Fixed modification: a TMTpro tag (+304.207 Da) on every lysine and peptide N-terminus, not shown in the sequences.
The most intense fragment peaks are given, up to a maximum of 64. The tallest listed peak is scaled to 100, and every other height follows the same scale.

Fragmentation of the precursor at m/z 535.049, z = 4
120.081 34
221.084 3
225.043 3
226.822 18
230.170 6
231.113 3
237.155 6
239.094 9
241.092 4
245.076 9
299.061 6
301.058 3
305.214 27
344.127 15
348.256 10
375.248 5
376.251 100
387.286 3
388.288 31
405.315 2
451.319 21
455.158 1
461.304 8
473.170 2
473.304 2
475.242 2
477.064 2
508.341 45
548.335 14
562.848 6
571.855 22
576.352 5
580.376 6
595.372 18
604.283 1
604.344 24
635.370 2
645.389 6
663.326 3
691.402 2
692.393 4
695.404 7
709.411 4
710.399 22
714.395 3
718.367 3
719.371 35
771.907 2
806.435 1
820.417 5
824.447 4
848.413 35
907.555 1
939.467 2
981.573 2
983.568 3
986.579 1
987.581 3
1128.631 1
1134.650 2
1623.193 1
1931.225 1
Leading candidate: APMDEFKDSGK (near certain)
Mods: only the fixed ones; Elemental formula: C76[13C]21H156N16[15N]6O28S; Calculated mass: 2136.1707 Da; Share of listed intensity explained: 77%; Source protein: Acetylornithine/succinyldiaminopimelate aminotransferase (argD, Q6MRF9); Residues: 38-48; Measured neutral mass: 2136.167 Da
Matched peaks:
451.319: y_1
508.341: y_2
595.372: y_3
710.399: y_4
571.855: y_5++
645.389: y_6++
376.251: b_1
473.304: b_2
604.344: b_3
719.371: b_4
848.413: b_5
714.395: b_7++
771.907: b_8++
692.393: y_4-H2O
562.848: y_5-H2O++
348.256: a_1
576.352: a_3
820.417: a_5
245.076: internal DE
344.127: internal PMD
473.170: internal PMDE
548.335: internal KD
580.376: internal FK
635.370: internal KDS
695.404: internal FKD
824.447: internal DEFK
120.081: Imm-F
305.214: cleaved tag

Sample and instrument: Sample organism: Bdellovibrio bacteriovorus HD100. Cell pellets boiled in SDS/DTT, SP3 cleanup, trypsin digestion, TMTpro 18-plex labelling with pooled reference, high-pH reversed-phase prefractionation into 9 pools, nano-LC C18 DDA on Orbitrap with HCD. Sample details: strain: HD100 and K-12 MG1655; material: cell pellet; genotype: wild type; medium: Ca/HEPES buffer. The proteins had been digested by trypsin. Spectra were acquired on Orbitrap Fusion Lumos.